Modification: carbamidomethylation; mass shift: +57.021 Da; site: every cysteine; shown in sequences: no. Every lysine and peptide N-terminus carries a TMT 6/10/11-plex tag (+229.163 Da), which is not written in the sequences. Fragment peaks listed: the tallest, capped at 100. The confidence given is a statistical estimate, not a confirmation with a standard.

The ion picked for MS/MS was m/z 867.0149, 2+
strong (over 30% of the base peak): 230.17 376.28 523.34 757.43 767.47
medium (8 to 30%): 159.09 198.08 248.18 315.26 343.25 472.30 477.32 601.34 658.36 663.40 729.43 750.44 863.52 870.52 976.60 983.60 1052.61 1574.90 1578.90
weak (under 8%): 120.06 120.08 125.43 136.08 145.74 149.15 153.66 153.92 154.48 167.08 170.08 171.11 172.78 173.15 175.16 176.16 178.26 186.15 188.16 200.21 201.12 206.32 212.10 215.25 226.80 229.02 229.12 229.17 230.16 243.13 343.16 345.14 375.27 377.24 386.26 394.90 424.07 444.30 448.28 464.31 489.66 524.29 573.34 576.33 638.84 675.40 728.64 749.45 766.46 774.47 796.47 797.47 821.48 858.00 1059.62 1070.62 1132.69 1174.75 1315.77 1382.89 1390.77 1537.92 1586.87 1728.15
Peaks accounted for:
* 376.28 = y1+
* 477.32 = y2+
* 663.40 = y3+
* 750.44 = y4+
* 863.52 = y5+
* 976.60 = y6+
* 1132.69 = y8+
* 1390.77 = y10+
* 343.25 = b1+
* 472.30 = b2+
* 601.34 = b3+
* 658.36 = b4+
* 757.43 = b5+
* 870.52 = b6+
* 983.60 = b7+
* 1070.62 = b8+
* 1052.61 = b8-H2O+
* 315.26 = a1+
* 444.30 = a2+
* 573.34 = a3+
* 729.43 = a5+
* 858.00 = precursor-H2O++
* 201.12 = internal LS
* 159.09 = immonium W
* 230.17 = cleaved tag
Interpretation: LEEGVLLSWTK
Posterior probability: 0.99
PTMs: only the fixed ones
Elemental formula: C75[13C]8H135N15[15N]2O22
Calculated mass: 1732.0177 Da
Precursor mass error: -1.4 ppm
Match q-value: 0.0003
From protein: Hexokinase HKDC1 (HKDC1, Q2TB90)
Protein positions: 163-173
Protein's organism: Homo sapiens
Residues whose order the peaks leave open: none

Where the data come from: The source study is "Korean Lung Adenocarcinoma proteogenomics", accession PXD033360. Taxonomy: Homo sapiens. enzyme=trypsin. Spectra from Q Exactive, fragmentation method HCD.